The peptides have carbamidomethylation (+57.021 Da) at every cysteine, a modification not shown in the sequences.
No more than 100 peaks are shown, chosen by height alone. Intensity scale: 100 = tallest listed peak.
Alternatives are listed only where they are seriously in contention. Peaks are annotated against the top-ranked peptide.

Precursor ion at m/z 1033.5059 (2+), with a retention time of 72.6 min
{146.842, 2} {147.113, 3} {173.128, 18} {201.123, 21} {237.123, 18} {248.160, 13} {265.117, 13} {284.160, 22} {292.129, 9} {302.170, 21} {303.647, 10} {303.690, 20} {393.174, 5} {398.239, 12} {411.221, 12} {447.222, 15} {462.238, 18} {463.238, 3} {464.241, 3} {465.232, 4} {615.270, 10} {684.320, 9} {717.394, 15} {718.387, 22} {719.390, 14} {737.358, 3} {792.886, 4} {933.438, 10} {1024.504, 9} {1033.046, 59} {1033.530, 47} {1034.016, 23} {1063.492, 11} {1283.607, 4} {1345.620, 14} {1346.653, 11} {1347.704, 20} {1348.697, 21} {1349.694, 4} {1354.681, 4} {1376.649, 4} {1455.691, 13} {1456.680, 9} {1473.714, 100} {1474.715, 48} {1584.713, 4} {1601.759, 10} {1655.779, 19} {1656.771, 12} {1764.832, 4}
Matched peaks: no ion series assigned
Peptide: unassigned
Measured neutral mass: 2064.997 Da

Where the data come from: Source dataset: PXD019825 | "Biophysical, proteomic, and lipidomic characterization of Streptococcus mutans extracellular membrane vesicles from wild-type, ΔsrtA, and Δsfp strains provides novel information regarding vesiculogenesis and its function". The sample was sourced from Streptococcus mutans serotype C. Conditions of this sample: material: cytoplasmic membrane; medium: Terleckyj defined medium; genotype: wild type. Digestion of the proteins employed trypsin. Acquisition instrument: Q Exactive HF.